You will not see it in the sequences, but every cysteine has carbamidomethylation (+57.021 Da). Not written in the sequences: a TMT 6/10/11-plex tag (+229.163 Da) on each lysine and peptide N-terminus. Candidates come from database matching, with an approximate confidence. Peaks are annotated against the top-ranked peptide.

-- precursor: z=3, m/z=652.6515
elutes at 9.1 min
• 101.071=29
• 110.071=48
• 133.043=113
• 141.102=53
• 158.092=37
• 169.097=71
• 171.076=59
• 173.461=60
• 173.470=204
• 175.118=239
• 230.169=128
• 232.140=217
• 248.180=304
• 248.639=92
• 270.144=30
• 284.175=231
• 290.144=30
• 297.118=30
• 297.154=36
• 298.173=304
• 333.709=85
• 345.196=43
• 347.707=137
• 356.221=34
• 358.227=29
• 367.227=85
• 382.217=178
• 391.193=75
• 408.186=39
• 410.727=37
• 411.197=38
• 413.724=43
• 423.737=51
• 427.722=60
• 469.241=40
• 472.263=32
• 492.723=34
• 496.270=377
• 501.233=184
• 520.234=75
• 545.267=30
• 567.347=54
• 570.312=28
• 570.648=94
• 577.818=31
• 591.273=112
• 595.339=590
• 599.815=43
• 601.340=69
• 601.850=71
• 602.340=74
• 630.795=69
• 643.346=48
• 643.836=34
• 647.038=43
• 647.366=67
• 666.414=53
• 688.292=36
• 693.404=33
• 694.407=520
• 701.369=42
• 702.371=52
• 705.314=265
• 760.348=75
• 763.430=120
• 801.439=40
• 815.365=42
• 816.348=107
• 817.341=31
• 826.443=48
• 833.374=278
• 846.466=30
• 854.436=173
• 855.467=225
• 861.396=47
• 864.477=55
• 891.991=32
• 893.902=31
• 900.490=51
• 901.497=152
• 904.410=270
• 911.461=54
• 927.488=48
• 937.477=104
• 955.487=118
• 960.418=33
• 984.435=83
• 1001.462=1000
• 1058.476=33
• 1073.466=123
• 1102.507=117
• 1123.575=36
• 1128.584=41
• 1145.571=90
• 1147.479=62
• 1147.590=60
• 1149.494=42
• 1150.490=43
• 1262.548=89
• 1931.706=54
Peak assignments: 175.118 y1, 290.144 y2, 391.193 y3, 520.234 y4, 591.273 y5, 705.314 y6, 833.374 y7, 904.410 y8, 1001.462 y9, 501.233 y9^2, 1102.507 y10, 1262.548 y11, 367.227 b1, 496.270 b2, 248.639 b2^2, 595.339 b3, 298.173 b3^2, 694.407 b4, 347.707 b4^2, 854.436 b5, 427.722 b5^2, 955.487 b6, 1123.575 b8, 158.092 y1-NH3, 688.292 y6-NH3, 815.365 y7-H2O, 816.348 y7-NH3, 408.186 y7-H2O^2, 984.435 y9-NH3, 492.723 y9-NH3^2, 937.477 b6-H2O, 469.241 b6-H2O^2, 567.347 a3, 666.414 a4, 826.443 a5, 927.488 a6, 141.102 internal PA-CO, 169.097 internal PA, 270.144 internal TPA, 297.154 internal PAQ, 411.197 internal PAQN, 101.071 immonium Q, 110.071 immonium H, 133.043 immonium C(cam), 230.169 tag ion
Best candidate: HEVVCTPAQNAETDR
Conf.: confident
Could also be: none close
PTMs: only the fixed ones | Formula: C77[13C]4H131N24[15N]O29S | Cleavages seen: 14 of 14 | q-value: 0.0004 | Protein match: Transcription initiation factor IIF subunit beta (CTHT_0003460, G0RZM2) | Residues: 182-196 | Protein's organism: Chaetomium thermophilum

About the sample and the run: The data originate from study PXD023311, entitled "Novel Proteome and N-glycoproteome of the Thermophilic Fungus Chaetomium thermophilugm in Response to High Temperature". organism=Thermochaetoides thermophila. Recorded for this sample: strain: CGMCC 3.17990; material: mycelium; medium: CCM medium; time: 3 days growth; temperature: 30, 50 and 55 °C mixed in one TMT set; fraction: 2. Digest: trypsin. Setup: Q Exactive Plus, HCD.